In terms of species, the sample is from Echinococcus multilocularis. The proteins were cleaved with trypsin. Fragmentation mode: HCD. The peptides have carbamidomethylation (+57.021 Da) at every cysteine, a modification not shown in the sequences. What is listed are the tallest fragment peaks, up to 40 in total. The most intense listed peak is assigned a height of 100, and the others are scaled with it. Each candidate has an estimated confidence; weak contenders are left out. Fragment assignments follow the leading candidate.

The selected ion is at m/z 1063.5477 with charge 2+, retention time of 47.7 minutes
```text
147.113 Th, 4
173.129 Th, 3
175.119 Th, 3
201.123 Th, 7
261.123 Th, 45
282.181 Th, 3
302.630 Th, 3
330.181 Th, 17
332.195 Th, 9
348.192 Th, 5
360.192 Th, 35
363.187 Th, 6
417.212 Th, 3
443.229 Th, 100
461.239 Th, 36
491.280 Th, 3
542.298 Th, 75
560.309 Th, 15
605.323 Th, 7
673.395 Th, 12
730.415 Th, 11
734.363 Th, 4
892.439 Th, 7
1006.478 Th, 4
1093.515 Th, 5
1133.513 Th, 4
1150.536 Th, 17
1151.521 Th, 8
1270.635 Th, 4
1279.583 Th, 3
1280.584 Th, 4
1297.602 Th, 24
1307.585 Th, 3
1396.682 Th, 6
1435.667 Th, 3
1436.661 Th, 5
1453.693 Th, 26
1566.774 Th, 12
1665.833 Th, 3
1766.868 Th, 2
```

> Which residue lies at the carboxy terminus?
Lysine, written K.

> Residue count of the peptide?
The peptide has 20 residues.

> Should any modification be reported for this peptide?
Affirmative: acetylation on the N-terminus.

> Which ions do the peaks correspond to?
| m/z | ion |
|---|---|
| 147.113 | y_1 |
| 173.129 | internal-VT-CO |
| 201.123 | internal-VT |
| 261.123 | b_2 |
| 330.181 | internal-FVT-H2O |
| 332.195 | a_3 |
| 348.192 | internal-FVT |
| 360.192 | b_3 |
| 363.187 | y_3 |
| 443.229 | b_4-H2O |
| 461.239 | b_4 |
| 491.280 | y_4 |
| 542.298 | b_5-H2O |
| 560.309 | b_5 |
| 605.323 | y_5 |
| 673.395 | b_6 |
| 730.415 | b_7 |
| 734.363 | y_6 |
| 892.439 | y_8 |
| 1006.478 | y_9 |
| 1093.515 | y_10 |
| 1133.513 | y_11-NH3 |
| 1150.536 | y_11 |
| 1279.583 | y_12-H2O |
| 1280.584 | y_12-NH3 |
| 1297.602 | y_12 |
| 1396.682 | y_13 |
| 1435.667 | y_14-H2O |
| 1436.661 | y_14-NH3 |
| 1453.693 | y_14 |
| 1566.774 | y_15 |
| 1665.833 | y_16 |
| 1766.868 | y_17 |

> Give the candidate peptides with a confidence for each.
(+42.01)-AFVTVLGVFGSNGTENKTDK
Certainty: 90%

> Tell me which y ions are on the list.
y1, y3, y4, y5, y6, y8, y9, y10, y11, y12, y13, y14, y15, y16 and y17.

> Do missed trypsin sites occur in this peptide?
Number missed: 1, directly after K17.

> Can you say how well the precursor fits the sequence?
The m/z should be 1063.5419 in theory, so the error is +5.5 ppm.

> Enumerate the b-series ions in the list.
b2, b3, b4, b5, b6 and b7.